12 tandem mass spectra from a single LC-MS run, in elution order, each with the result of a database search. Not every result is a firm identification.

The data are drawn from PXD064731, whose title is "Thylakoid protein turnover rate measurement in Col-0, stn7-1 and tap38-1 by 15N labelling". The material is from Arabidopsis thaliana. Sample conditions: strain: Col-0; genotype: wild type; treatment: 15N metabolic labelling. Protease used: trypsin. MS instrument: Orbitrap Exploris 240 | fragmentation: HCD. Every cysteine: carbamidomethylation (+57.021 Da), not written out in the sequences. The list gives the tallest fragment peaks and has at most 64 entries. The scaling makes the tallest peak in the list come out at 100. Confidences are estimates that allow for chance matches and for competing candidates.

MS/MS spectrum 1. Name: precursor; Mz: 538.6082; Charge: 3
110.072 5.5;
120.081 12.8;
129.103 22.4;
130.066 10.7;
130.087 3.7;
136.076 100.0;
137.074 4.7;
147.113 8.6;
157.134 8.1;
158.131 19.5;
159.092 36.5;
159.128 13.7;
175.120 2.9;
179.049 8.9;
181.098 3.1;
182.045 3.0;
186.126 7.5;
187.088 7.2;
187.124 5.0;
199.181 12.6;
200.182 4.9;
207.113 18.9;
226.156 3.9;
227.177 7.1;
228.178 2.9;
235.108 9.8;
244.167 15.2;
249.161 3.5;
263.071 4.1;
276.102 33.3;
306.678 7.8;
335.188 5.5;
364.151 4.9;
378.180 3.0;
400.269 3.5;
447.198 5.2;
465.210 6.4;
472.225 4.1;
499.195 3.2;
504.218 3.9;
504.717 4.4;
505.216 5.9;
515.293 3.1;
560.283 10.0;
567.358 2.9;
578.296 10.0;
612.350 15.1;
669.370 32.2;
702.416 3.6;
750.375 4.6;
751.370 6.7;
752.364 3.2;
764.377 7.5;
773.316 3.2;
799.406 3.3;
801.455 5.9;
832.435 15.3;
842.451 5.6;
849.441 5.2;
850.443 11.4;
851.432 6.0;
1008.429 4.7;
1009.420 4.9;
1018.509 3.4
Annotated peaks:
| m/z | ion |
|---|---|
| 147.113 | y1 |
| 244.167 | y2 |
| 400.269 | y3 |
| 515.293 | y4 |
| 612.350 | y5 |
| 306.678 | y5(2+) |
| 669.370 | y6 |
| 335.188 | y6(2+) |
| 832.435 | y7 |
| 1018.509 | y8 |
| 129.103 | y1-18 |
| 130.087 | y1-17 |
| 226.156 | y2-18 |
| 378.180 | b4-18 |
| 465.210 | b5-18 |
| 578.296 | b6-18 |
| 764.377 | b7-18 |
| 181.098 | internal T[-18.0106]P |
| 136.076 | immonium Y |
| 159.092 | immonium W |
Sequence: ST[-18.0106]PQSIWYGPDRPK (prob. 0.50); S[-18.0106]TPQSIWYGPDRPK (prob. 0.30); STPQS[-18.0106]IWYGPDRPK (prob. 0.10)
The site of the modification is ambiguous.

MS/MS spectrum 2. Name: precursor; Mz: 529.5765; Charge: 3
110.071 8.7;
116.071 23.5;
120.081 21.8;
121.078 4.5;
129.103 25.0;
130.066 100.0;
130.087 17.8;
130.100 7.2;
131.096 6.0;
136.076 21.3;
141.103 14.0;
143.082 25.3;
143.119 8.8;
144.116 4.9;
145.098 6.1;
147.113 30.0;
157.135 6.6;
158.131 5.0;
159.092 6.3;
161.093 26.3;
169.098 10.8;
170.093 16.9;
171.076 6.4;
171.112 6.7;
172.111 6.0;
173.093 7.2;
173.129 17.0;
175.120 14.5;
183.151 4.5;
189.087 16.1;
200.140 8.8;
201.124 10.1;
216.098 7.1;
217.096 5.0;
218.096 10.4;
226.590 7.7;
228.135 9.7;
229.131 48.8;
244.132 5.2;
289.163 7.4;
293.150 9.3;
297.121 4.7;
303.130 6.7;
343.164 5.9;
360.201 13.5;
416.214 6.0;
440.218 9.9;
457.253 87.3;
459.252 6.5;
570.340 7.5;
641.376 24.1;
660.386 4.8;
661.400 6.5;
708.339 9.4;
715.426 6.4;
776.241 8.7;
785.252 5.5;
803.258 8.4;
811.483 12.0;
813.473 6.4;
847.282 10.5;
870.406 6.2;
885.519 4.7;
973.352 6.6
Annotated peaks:
| m/z | ion |
|---|---|
| 175.120 | y1 |
| 289.163 | y3 |
| 360.201 | y4 |
| 457.253 | y5 |
| 229.131 | y5(2+) |
| 570.340 | y6 |
| 641.376 | y7 |
| 811.483 | y9 |
| 303.130 | b4 |
| 776.241 | b8 |
| 847.282 | b9 |
| 136.076 | immonium Y |
Sequence: GGSTGYDNAVALPAGGR plus an aluminium ion in place of three protons (+23.958 Da), site not determined (prob. 0.90)

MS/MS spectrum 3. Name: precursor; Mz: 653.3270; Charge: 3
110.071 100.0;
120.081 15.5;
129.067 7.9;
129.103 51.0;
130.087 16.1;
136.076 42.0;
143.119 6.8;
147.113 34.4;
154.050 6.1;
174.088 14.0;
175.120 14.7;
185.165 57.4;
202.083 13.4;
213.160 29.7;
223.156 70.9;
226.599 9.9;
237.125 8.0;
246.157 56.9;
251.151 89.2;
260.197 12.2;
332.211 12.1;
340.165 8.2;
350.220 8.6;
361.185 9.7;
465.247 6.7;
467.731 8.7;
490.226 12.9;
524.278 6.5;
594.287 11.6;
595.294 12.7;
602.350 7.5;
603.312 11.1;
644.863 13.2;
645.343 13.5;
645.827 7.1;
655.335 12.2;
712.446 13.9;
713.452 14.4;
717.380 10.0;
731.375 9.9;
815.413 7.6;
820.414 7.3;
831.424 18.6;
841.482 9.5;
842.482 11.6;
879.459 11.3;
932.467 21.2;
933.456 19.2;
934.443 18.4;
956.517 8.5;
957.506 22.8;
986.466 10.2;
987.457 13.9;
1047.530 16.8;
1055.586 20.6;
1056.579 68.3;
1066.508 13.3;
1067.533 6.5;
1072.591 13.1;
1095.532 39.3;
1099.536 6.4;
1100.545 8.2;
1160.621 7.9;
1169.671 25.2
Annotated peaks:
| m/z | ion |
|---|---|
| 175.120 | y1 |
| 246.157 | y2 |
| 361.185 | y3 |
| 490.226 | y4 |
| 603.312 | y5 |
| 731.375 | y6 |
| 202.083 | b2 |
| 986.466 | b9 |
| 1099.536 | b10 |
| 174.088 | a2 |
| 1100.545 | b10 iso1 |
Sequence: NSEELREGAIQQLEN[+0.9840]AR (prob. 0.90)
Calculated mass: 1956.9501 Da
Matched intensity: 13%
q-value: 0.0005
Source protein: ATP synthase subunit b, chloroplastic (atpF, P56759)

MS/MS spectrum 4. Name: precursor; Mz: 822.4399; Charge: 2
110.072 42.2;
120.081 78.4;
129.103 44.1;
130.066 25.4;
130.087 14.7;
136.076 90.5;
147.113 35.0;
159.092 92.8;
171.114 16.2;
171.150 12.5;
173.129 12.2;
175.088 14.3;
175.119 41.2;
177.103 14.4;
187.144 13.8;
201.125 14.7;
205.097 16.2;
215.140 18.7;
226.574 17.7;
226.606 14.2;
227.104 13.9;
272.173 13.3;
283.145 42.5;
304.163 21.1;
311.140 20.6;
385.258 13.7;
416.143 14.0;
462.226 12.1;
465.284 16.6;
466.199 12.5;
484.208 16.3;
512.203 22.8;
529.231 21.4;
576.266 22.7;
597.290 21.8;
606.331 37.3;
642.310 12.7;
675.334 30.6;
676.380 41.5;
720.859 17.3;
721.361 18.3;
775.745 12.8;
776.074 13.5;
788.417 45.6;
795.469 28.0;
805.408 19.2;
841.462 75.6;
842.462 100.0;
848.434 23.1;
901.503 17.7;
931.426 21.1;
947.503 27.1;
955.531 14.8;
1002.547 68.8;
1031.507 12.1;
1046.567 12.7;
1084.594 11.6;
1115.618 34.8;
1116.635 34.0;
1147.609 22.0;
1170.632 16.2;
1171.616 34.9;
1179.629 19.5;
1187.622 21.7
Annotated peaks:
| m/z | ion |
|---|---|
| 147.113 | y1 |
| 462.226 | y4 |
| 576.266 | y5 |
| 675.334 | y6 |
| 788.417 | y7 |
| 901.503 | y8 |
| 1002.547 | y9 |
| 171.114 | b2 |
| 529.231 | b5 |
| 642.310 | b6 |
| 129.103 | y1-18 |
| 130.087 | y1-17 |
| 512.203 | b5-17 |
| 416.143 | internal GN[+0.9840]NE |
Sequence: IGN[+0.9840]NEITILVNDAEK (prob. 0.75); IGNN[+0.9840]EITILVNDAEK (prob. 0.20)
The site of the modification is ambiguous.
Source protein: ATP synthase epsilon chain, chloroplastic (atpE, P09468)

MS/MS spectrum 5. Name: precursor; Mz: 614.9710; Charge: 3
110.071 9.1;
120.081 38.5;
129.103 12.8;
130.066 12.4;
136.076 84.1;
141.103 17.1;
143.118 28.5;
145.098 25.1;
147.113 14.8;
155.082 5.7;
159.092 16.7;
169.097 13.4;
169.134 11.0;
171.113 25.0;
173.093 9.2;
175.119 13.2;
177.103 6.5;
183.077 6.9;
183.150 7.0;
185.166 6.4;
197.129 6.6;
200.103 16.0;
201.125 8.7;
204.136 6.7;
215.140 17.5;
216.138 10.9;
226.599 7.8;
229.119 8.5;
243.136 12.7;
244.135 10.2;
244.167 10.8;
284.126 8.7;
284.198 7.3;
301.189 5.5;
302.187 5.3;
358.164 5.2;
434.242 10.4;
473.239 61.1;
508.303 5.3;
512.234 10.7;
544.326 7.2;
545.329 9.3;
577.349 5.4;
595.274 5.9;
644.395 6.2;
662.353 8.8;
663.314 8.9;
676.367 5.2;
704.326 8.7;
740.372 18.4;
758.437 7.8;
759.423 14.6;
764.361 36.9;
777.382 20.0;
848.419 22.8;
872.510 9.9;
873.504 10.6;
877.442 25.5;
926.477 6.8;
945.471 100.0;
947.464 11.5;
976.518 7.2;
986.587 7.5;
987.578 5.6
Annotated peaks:
| m/z | ion |
|---|---|
| 147.113 | y1 |
| 244.167 | y2 |
| 663.314 | y5 |
| 764.361 | y6 |
| 877.442 | y7 |
| 976.518 | y8 |
| 200.103 | b2 |
| 704.326 | b6 |
| 129.103 | y1-18 |
| 183.077 | b2-17 |
| 358.164 | internal VEE |
| 120.081 | immonium F |
| 136.076 | immonium Y |
| 159.092 | immonium W |
Sequence: AQVEEFYVITW[+31.9898]NSPK (prob. 0.85)
Calculated mass: 1841.8836 Da
Matched intensity: 30%
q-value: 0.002

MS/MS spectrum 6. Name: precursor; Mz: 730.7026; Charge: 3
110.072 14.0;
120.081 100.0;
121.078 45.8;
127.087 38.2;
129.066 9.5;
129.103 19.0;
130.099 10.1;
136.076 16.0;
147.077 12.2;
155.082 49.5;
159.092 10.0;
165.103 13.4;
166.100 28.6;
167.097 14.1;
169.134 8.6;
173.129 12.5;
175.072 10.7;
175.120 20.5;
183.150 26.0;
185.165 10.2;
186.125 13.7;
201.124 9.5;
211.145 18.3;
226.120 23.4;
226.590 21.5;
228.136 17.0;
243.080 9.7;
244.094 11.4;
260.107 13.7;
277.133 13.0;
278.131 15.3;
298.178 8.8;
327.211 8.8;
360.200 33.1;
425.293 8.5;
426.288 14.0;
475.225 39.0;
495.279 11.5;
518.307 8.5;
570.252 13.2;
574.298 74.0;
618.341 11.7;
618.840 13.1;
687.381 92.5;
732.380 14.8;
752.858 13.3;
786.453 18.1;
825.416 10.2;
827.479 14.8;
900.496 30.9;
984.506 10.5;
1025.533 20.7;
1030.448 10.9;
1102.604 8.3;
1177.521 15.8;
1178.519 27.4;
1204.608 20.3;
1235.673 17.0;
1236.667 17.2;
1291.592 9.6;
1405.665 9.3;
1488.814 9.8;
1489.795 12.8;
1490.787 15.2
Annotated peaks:
| m/z | ion |
|---|---|
| 175.120 | y1 |
| 360.200 | y3 |
| 475.225 | y4 |
| 574.298 | y5 |
| 687.381 | y6 |
| 786.453 | y7 |
| 900.496 | y8 |
| 732.380 | y13(2+) |
| 175.072 | b2 |
| 1030.448 | b10 |
| 1177.521 | b11 |
| 244.094 | b3-18 |
| 147.077 | a2 |
| 110.072 | immonium H |
| 120.081 | immonium F |
Sequence: SSSLQSHTSN[+0.9840]FLNVLVDANR (prob. 0.75); SSSLQ[+0.9840]SHTSNFLNVLVDANR (prob. 0.20)
The site of the modification is ambiguous.
Source protein: ATP synthase subunit delta, chloroplastic (ATPD, Q9SSS9)

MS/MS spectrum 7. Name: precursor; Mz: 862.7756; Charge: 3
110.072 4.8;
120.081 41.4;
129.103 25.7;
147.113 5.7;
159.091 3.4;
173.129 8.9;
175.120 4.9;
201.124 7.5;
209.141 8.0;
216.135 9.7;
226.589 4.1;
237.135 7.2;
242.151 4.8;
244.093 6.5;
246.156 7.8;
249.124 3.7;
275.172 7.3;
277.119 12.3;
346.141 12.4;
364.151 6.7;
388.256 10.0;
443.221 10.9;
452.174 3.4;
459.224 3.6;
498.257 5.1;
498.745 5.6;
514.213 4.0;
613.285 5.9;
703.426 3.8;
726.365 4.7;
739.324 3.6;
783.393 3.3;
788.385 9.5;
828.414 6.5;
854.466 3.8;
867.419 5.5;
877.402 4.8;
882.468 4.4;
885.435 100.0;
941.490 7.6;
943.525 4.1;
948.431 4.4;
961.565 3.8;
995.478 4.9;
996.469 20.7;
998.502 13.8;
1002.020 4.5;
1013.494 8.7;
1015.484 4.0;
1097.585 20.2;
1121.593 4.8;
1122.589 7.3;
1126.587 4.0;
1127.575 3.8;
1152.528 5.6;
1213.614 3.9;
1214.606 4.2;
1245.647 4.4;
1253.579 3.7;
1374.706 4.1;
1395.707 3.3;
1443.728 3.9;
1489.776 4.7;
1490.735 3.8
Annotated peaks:
| m/z | ion |
|---|---|
| 147.113 | y1 |
| 275.172 | y3 |
| 388.256 | y4 |
| 788.385 | y8 |
| 885.435 | y9 |
| 443.221 | y9(2+) |
| 1013.494 | y10 |
| 1126.587 | y11 |
| 1213.614 | y12 |
| 216.135 | b2 |
| 828.414 | b8 |
| 941.490 | b9 |
| 1097.585 | b11 |
| 129.103 | y1-18 |
| 201.124 | y2-17 |
| 867.419 | y9-18 |
| 995.478 | y10-18 |
| 996.469 | y10-17 |
| 242.151 | internal LQ |
| 249.124 | internal FE-28 |
| 277.119 | internal FE |
| 346.141 | internal FES-18 |
| 364.151 | internal FES |
| 514.213 | internal PETGE |
| 613.285 | internal PETGEV |
| 120.081 | immonium F |
Sequence: SKPETGEVIGVFESLQPSD[-18.0106]TDLGAK (prob. 0.35); SKPETGEVIGVFESLQPSDTD[-18.0106]LGAK (prob. 0.35); SKPETGEVIGVFESLQPSDT[-18.0106]DLGAK (prob. 0.10); SKPETGEVIGVFESLQPS[-18.0106]DTDLGAK (prob. 0.05)
The site of the modification is ambiguous.

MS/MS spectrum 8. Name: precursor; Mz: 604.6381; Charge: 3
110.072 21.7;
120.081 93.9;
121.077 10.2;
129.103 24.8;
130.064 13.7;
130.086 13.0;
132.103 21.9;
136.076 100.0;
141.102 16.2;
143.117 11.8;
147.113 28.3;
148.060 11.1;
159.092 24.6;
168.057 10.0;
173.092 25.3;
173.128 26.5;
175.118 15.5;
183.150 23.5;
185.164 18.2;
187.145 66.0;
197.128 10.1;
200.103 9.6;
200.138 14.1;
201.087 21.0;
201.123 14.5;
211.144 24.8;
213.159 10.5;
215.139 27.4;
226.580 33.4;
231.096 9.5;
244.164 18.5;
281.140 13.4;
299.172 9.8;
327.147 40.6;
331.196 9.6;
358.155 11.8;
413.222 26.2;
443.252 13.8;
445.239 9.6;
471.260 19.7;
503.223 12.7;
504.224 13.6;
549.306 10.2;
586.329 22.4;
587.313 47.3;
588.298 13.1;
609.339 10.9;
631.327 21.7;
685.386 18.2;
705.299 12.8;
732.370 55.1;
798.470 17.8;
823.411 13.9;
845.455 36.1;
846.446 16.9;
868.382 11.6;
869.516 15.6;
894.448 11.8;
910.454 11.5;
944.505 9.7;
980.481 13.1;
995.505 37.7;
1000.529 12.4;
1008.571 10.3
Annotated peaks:
| m/z | ion |
|---|---|
| 147.113 | y1 |
| 244.164 | y2 |
| 331.196 | y3 |
| 445.239 | y4 |
| 631.327 | y5 |
| 732.370 | y6 |
| 845.455 | y7 |
| 944.505 | y8 |
| 201.087 | b2 |
| 705.299 | b6 |
| 868.382 | b7 |
| 129.103 | y1-18 |
| 130.086 | y1-17 |
| 173.092 | a2 |
| 120.081 | immonium F |
| 136.076 | immonium Y |
| 159.092 | immonium W |
Sequence: AQ[+0.9840]VEEFYVITWNSPK (prob. 0.65); AQVEEFYVITWNSPK at M+1 (prob. 0.25)
A deamidated peptide is hard to tell from a heavier isotope of the unmodified one.

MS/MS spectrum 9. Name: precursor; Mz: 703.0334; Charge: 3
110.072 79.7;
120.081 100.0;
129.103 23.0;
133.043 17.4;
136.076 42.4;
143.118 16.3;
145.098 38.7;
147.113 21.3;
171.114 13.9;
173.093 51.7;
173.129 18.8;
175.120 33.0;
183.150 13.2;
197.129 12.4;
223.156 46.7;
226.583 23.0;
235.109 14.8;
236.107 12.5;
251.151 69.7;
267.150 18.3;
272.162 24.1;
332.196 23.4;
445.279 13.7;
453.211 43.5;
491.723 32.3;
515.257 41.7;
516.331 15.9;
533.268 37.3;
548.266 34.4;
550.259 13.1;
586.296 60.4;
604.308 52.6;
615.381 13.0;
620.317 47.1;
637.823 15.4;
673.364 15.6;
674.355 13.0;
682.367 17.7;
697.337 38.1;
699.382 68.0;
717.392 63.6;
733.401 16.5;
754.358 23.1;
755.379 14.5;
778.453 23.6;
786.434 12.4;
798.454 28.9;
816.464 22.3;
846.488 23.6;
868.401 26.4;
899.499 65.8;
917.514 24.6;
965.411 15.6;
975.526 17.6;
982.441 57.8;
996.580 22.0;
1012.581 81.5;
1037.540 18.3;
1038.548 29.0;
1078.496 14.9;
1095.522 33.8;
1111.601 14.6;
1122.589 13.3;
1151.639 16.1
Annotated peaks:
| m/z | ion |
|---|---|
| 175.120 | y1 |
| 533.268 | y5 |
| 604.308 | y6 |
| 717.392 | y7 |
| 816.464 | y8 |
| 899.499 | y9 |
| 1012.581 | y10 |
| 251.151 | b2 |
| 453.211 | b4 |
| 550.259 | b5 |
| 697.337 | b6 |
| 754.358 | b7 |
| 868.401 | b8 |
| 982.441 | b9 |
| 491.723 | b9(2+) |
| 1095.522 | b10 |
| 548.266 | b10(2+) |
| 515.257 | y5-18 |
| 586.296 | y6-18 |
| 699.382 | y7-18 |
| 798.454 | y8-18 |
| 965.411 | b9-17 |
| 1078.496 | b10-17 |
| 637.823 | b12-17(2+) |
| 223.156 | a2 |
| 145.098 | internal TA-28 |
| 173.093 | internal TA |
| 197.129 | internal LT[-18.0106] |
| 110.072 | immonium H |
| 120.081 | immonium F |
Sequence: HLSDPFGNNLLT[-18.0106]VIAGTAER (prob. 0.45); HLSDPFGNNLLTVIAGT[-18.0106]AER (prob. 0.25); HLSDPFGNNLLTVIAGTAE[-18.0106]R (prob. 0.15)
The site of the modification is ambiguous.

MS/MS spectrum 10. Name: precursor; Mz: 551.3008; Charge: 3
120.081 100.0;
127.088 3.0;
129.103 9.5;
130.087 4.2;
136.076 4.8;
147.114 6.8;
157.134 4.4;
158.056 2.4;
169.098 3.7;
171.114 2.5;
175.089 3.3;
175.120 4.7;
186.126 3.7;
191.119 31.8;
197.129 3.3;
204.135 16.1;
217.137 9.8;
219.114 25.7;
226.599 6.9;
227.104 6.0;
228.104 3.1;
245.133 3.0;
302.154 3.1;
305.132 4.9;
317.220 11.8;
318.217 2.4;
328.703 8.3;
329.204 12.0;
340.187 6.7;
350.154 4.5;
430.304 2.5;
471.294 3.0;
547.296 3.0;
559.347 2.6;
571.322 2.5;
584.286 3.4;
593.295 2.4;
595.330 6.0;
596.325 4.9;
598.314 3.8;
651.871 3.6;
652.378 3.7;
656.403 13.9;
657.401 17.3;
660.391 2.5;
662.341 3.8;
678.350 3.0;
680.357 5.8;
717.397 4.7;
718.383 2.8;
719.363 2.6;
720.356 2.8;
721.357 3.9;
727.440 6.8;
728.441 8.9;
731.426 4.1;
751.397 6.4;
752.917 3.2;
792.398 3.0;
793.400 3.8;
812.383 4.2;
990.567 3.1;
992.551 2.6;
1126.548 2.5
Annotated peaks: nothing assigned
Sequence: no confident match

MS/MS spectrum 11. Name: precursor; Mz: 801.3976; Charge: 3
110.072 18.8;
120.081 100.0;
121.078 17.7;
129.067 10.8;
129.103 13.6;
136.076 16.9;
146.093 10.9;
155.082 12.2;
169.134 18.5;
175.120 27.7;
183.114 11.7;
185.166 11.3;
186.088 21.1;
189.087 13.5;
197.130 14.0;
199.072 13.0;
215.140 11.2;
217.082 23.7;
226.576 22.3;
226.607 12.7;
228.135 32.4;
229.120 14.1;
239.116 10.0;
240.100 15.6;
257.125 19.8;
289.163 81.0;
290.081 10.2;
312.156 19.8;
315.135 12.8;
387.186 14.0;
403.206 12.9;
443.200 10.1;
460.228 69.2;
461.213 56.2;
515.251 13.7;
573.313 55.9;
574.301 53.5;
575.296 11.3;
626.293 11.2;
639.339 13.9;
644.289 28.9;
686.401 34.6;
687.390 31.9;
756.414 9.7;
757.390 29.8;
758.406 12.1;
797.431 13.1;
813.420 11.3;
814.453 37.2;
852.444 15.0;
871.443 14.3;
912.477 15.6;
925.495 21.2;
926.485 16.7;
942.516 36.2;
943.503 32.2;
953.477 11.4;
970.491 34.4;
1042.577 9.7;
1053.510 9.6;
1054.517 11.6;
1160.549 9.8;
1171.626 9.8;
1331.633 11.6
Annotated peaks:
| m/z | ion |
|---|---|
| 175.120 | y1 |
| 289.163 | y2 |
| 403.206 | y3 |
| 460.228 | y4 |
| 573.313 | y5 |
| 686.401 | y6 |
| 814.453 | y7 |
| 943.503 | y8 |
| 1042.577 | y9 |
| 1171.626 | y10 |
| 1331.633 | y11 |
| 217.082 | b2 |
| 387.186 | b4 |
| 515.251 | b5 |
| 644.289 | b6 |
| 970.491 | b9 |
| 443.200 | y4-17 |
| 797.431 | y7-17 |
| 926.485 | y8-17 |
| 757.390 | y13-18(2+) |
| 871.443 | y15-17(2+) |
| 199.072 | b2-18 |
| 312.156 | b3-18 |
| 1053.510 | b10-18 |
| 1054.517 | b10-17 |
| 189.087 | a2 |
| 186.088 | internal GQ |
| 197.130 | internal TL-18 |
| 215.140 | internal TL |
| 228.135 | internal IN |
| 229.120 | internal EV |
| 290.081 | internal CE |
Sequence: DTLGQEINVTCEVQ[+0.9840]QLLGNNR (prob. 0.75); DTLGQEINVTCEVQQLLGNNR at M+1 (prob. 0.05)
A deamidated peptide is hard to tell from a heavier isotope of the unmodified one.
Source protein: ATP synthase subunit beta, chloroplastic (atpB, P19366)

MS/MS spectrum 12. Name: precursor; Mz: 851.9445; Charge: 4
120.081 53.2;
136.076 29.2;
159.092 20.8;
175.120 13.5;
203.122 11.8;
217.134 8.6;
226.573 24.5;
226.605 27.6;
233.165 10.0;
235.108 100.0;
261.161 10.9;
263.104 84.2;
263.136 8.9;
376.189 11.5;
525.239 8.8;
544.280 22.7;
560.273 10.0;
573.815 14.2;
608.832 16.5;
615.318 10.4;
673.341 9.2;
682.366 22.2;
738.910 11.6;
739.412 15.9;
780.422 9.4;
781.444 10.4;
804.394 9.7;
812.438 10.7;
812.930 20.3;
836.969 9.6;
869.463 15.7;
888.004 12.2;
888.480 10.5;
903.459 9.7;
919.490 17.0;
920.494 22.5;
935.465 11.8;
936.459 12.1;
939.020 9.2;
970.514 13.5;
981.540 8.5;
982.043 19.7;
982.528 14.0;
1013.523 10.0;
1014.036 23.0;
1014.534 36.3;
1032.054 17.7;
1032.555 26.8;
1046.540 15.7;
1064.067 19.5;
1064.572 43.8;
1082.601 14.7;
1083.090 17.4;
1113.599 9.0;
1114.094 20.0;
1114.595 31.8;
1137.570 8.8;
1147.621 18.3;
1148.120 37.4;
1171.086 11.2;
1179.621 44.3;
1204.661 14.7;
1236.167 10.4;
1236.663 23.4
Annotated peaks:
| m/z | ion |
|---|---|
| 175.120 | y1 |
| 544.280 | y5 |
| 615.318 | y6 |
| 608.832 | y12(2+) |
| 682.366 | y13(2+) |
| 738.910 | y14(2+) |
| 812.438 | y15(2+) |
| 919.490 | y17(2+) |
| 1013.523 | y19(2+) |
| 1064.067 | y20(2+) |
| 1113.599 | y21(2+) |
| 263.104 | b2 |
| 376.189 | b3 |
| 935.465 | b9 |
| 981.540 | y19-64(2+) |
| 1032.054 | y20-64(2+) |
| 235.108 | a2 |
| 120.081 | immonium F |
| 739.412 | y14(2+) iso1 |
| 982.043 | y19-64(2+) iso1 |
| 1032.555 | y20-64(2+) iso1 |
| 1064.572 | y20(2+) iso1 |
| 1114.094 | y21(2+) iso1 |
| 1114.595 | y21(2+) iso2 |
Sequence: DFIGSSTNLIMVTSTTLM[+15.9949]LFAGRFGLAPSANR (prob. 0.90)
Calculated mass: 3403.7268 Da
Matched intensity: 48%
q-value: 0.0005